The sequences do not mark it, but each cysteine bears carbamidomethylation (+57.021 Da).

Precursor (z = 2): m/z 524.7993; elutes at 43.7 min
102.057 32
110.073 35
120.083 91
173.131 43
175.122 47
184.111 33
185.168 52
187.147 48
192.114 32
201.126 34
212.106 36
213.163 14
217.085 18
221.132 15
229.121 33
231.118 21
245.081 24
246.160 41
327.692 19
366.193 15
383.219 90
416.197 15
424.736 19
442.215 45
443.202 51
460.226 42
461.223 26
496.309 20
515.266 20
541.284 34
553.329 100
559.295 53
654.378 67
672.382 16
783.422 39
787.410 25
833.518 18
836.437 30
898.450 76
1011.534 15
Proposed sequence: unidentified

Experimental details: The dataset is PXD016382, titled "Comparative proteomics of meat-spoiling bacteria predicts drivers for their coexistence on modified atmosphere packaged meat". Sample conditions: material: bacterial cells; medium: meat simulation medium; time: exponential growth phase. The digesting enzyme was trypsin. Acquisition: HCD on Q Exactive HF-X.